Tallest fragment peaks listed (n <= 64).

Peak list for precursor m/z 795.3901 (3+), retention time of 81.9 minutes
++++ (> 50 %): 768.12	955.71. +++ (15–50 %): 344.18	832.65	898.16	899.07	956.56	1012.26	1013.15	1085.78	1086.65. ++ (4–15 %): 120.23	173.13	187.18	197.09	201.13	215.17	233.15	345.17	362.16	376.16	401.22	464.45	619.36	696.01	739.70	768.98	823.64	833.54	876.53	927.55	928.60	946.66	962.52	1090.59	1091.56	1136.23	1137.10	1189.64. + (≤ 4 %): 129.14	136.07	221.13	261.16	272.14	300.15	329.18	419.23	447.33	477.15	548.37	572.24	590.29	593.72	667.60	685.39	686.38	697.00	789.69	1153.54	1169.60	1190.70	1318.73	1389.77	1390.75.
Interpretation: LTFIDMEGSGFSGDIESLRGPR
P(correct): 99%
Next best: -
Modifications: none
Backbone bonds with an ion: 14 of 21
From protein: Collagen alpha-1(XVIII) chain (Col18a1, P39061)
Protein's organism: Mus musculus
Order not shown by the fragments: G10-F11, S12-D14, I15-E16, S17-R19, P21-R22
Fragment matches: y18++ at 955.71; y15++ at 768.12; y17++ at 898.16; y19++ at 1012.26; y16++ at 832.65; y20++ at 1085.78; b3-H2O+ at 344.18; y14++ at 739.70; y13++ at 696.01; Imm-F at 120.23; y18-H2O++ at 946.66; y8++ or y13+++ at 464.45; b2+ at 215.17; y8+ at 927.55; y21++ at 1136.23; a2+ at 187.18; b2-H2O+ at 197.09; b3+ at 362.16; y2+ at 272.14; b5+ at 590.29; a4+ at 447.33; y11++ at 593.72; y3+ at 329.18; b5-H2O+ at 572.24; y11-NH3+ at 1169.60; y6+ at 685.39

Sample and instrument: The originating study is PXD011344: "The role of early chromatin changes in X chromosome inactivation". Organism: Mus musculus. Recorded for this sample: strain: TX1072 female embryonic stem cell line or derived clone; material: embryonic stem cell nuclear extract; extract: anti-FLAG immunoprecipitation, on-bead digest. Proteolysis was carried out with trypsin. Instrument = Orbitrap Fusion; fragmentation = HCD. Expect fragment mass errors of up to 0.5 m/z.